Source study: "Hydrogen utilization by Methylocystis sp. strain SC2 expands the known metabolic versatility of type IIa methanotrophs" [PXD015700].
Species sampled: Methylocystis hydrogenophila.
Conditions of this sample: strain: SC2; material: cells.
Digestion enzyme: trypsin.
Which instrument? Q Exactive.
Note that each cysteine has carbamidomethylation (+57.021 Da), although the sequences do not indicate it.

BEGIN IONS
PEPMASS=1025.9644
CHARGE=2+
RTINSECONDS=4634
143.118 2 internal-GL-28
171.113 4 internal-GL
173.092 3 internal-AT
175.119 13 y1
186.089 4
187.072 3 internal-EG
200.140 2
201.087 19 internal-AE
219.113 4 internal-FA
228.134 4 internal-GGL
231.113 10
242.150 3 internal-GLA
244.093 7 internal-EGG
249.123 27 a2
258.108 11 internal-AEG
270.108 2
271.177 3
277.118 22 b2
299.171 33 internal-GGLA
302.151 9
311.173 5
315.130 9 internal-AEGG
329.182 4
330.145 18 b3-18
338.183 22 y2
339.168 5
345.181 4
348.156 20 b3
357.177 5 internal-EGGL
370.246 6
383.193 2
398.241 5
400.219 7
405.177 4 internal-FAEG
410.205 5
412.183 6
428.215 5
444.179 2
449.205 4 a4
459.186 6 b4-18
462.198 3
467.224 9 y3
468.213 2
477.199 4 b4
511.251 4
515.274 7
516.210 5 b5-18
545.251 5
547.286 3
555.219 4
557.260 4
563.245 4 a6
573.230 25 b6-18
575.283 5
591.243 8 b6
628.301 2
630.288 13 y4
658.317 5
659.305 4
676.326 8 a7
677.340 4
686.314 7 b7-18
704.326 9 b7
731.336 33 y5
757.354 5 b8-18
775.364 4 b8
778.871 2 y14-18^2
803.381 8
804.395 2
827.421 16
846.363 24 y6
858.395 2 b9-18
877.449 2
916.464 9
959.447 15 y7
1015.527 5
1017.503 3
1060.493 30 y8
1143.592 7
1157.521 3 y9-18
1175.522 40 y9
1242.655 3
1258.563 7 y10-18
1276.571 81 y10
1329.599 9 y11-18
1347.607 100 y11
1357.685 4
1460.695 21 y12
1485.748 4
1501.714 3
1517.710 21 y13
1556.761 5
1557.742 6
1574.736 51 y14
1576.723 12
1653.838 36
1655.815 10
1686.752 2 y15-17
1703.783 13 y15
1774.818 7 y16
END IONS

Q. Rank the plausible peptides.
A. EFAEGGLATDTLDTYEYR (firm)

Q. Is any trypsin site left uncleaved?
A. It has none.

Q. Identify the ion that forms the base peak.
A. The ion at m/z 1347.607 is y11, corresponding to the last 11 residues (ATDTLDTYEYR), charge 1+.

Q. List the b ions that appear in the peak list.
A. b2, b3, b4, b6, b7 and b8.